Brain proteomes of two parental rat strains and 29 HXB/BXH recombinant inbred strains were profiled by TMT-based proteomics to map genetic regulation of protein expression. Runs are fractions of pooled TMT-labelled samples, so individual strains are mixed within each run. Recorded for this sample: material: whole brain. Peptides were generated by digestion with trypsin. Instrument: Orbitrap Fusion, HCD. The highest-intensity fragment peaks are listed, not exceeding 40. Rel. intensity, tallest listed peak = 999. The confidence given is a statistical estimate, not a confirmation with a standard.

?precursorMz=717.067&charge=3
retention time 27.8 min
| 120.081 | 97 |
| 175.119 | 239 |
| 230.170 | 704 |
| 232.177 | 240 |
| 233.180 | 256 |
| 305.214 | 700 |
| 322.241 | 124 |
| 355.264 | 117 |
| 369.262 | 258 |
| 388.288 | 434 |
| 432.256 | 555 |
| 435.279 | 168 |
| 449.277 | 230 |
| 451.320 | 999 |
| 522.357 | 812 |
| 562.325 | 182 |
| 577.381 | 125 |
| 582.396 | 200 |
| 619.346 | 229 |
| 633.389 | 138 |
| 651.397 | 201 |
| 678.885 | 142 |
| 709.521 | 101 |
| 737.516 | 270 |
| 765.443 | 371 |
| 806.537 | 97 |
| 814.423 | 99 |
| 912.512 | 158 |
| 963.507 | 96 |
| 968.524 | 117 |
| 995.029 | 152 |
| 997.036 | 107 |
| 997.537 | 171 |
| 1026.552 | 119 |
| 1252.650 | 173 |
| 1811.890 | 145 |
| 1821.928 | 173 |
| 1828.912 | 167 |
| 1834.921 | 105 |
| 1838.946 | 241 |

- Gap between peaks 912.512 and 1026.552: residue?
  The match is asparagine (N): gap 114.040, residue mass 114.043.

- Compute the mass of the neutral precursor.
  2148.179 Da, which is the difference m/z − 1.00728 multiplied by 3.

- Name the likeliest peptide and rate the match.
  [+304.2071]-K[+304.2071]C[+57.0215]PENFNEAK[+304.2071], 0.99

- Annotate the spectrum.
  120.081 = immonium F; 305.214 = whole tag; 369.262 = b_1++; 449.277 = b_2++; 451.320 = y_1+; 522.357 = y_2+; 562.325 = b_4++; 619.346 = b_5++; 633.389 = y_3-H2O+; 651.397 = y_3+; 709.521 = a_1+; 737.516 = b_1+; 765.443 = y_4+; 814.423 = b_8++; 912.512 = y_5+; 1026.552 = y_6+; 1252.650 = y_8+